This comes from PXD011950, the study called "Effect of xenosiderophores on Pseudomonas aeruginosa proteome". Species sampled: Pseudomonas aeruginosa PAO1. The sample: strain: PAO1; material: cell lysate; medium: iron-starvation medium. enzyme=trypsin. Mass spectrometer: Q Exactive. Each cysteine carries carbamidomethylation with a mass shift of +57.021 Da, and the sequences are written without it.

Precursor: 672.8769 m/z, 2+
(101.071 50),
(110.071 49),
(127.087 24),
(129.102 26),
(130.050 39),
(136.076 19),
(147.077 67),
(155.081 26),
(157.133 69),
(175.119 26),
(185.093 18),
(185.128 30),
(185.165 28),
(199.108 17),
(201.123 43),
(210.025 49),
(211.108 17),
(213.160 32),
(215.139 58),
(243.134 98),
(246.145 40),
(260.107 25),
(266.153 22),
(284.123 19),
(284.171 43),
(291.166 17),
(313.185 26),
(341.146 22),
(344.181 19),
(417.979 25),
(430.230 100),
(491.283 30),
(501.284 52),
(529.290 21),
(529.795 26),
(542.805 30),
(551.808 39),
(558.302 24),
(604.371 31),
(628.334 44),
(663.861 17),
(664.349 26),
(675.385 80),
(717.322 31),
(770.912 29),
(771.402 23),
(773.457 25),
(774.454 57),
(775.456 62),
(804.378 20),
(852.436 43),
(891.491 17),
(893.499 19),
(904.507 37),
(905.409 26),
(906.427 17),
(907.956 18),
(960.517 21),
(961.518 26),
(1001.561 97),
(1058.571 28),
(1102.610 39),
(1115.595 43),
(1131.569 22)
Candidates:
1. IETPSNVISIGSK: 90%
Modifications: none
Monoisotopic mass: 1343.7296 Da
Precursor error: +7.1 ppm
Intensity explained: 26%
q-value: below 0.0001
Source protein: protein-tyrosine-phosphatase (GUL26_20195, A0A6B1YD66)
Location: 21-33
Species: Pseudomonas aeruginosa
Neutral mass: 1343.739 Da
Order not shown by the fragments: I1-E2, S5-V7, S9-I10, G11-K13
Interpreted peaks: y3 (291.166), y5 (491.283), y6 (604.371), y9 (904.507), y10 (1001.561), y10++ (501.284), y11 (1102.610), y11++ (551.808), b2 (243.134), b3 (344.181), y1-H2O (129.102), y11-H2O++ (542.805), a2 (215.139), p-H2O++ (663.861)